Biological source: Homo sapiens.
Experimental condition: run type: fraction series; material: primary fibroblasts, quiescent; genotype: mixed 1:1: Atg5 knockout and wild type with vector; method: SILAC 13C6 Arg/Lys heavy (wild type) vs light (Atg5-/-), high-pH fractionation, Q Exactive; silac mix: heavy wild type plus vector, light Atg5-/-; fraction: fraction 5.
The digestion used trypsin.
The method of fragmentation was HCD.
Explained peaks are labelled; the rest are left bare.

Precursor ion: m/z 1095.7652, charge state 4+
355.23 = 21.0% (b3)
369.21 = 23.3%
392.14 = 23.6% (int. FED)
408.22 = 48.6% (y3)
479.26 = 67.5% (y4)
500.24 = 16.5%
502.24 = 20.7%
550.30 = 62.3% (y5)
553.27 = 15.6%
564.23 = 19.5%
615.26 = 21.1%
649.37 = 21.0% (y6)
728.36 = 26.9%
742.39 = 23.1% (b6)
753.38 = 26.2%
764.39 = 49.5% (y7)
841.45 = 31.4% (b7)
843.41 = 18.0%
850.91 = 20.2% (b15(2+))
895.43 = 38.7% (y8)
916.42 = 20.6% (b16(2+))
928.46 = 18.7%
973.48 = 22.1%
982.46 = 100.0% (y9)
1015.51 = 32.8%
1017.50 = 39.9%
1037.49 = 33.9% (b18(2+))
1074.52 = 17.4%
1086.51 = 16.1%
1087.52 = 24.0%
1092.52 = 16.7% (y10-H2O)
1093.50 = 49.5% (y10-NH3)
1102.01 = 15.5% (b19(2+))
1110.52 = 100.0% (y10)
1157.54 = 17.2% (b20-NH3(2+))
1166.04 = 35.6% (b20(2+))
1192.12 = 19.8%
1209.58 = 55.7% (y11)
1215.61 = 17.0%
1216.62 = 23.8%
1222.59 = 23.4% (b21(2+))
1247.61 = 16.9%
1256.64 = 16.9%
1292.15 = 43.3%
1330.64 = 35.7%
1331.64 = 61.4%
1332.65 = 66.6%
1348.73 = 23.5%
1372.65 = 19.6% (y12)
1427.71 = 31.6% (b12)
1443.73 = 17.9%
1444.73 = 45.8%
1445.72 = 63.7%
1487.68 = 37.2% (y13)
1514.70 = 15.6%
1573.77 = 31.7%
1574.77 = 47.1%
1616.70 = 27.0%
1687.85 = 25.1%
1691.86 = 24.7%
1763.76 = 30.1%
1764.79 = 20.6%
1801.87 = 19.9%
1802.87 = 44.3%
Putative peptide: LQIQC[Carbamidomethyl]VVEDDKVGTDMLEEQITAFEDYVQSMDVAAFNK via the M+1 peak 90%
Molecular formula: C189H296N46O67S3; Explained intensity: 47%; Protein: Elongation factor 1-beta (EEF1B2, P24534); Location: 187-224; Organism: Homo sapiens; Order not fixed by the main ion series: L1-I3, Q4-V6, E8-V12, G13-D15, L17-E18, T22-E25, F36-K38